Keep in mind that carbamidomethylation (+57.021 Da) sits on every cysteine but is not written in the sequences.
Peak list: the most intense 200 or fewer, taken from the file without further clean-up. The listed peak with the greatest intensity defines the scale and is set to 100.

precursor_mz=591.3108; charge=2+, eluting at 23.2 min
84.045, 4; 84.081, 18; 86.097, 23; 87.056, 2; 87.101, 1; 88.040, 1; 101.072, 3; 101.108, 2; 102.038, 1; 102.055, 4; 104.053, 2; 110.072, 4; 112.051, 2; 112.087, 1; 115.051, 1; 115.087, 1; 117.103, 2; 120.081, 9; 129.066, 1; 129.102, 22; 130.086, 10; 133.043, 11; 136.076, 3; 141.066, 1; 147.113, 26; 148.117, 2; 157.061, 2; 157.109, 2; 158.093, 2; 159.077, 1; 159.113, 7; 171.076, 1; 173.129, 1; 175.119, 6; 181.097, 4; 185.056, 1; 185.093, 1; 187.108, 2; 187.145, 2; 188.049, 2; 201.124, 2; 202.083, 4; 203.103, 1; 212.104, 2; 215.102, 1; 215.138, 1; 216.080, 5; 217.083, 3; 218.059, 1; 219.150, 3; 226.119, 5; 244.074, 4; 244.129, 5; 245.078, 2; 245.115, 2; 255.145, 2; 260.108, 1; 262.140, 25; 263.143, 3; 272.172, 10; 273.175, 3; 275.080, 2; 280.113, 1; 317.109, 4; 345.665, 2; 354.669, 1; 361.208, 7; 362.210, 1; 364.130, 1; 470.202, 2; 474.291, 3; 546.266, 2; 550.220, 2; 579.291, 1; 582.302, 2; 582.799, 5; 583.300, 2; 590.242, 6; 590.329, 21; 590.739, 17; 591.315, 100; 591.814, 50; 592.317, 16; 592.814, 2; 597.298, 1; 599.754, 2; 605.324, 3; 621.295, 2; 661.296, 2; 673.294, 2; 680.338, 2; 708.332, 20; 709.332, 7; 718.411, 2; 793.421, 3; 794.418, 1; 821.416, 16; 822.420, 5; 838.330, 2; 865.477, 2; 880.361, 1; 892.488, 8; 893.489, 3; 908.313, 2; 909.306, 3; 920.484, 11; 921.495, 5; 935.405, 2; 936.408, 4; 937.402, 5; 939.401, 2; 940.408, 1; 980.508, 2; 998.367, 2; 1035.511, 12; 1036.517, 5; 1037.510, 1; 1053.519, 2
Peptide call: RYASTEIVDK
Match probability: 99%
PTMs: none
Chemical formula: C51H84N14O18
Precursor mass error: -1.5 ppm
Bonds covered: 5 of 9
Protein's organism: Giardia intestinalis
Neutral mass: 1180.607 Da
Order not shown by the fragments: R1-T5
Peak labels:
84.05: imm(E-H2O)
84.08: imm(K-NH3)
86.10: imm(L/I)
87.10: imm(L/I) M+1
88.04: imm(D)
101.11: imm(K)
102.06: imm(E)
112.09: imm(R-NH3)
129.10: y1-H2O
130.09: y1-NH3
136.08: imm(Y)
141.07: AS-H2O internal
147.11: y1
148.12: y1 M+1
159.08: AS internal
187.11: VD-CO internal
215.10: VD internal
244.13: y2-H2O
245.12: y2-NH3
262.14: y2
263.14: y2 M+1
345.67: b6-H2O++
354.67: b6++
361.21: y3
362.21: y3 M+1
474.29: y4
579.29: b5
582.30: p-H2O++
582.80: p-NH3++
583.30: p-NH3++ M+1
591.32: p++
591.81: p++ M+1
592.32: p++ M+2
592.81: p++ M+3
680.34: a6
708.33: b6
709.33: b6 M+1
793.42: a7
794.42: a7 M+1
821.42: b7
822.42: b7 M+1
892.49: a8
893.49: a8 M+1
920.48: b8
921.50: b8 M+1
1035.51: b9
1036.52: b9 M+1

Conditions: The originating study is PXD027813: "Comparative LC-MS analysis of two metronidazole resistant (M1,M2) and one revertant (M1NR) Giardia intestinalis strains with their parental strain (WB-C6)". The specimen is from Giardia lamblia ATCC 50803. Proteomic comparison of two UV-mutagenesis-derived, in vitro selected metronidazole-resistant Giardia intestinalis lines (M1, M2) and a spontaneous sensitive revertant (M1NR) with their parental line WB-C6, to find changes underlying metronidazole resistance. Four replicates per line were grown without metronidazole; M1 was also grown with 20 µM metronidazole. Sample details: material: trophozoite cells; medium: TYI-S-33; strain: WB-C6; genotype: parental, metronidazole sensitive. Digest: trypsin. The mass spectrometer used was Q Exactive Plus, with HCD as the fragmentation method.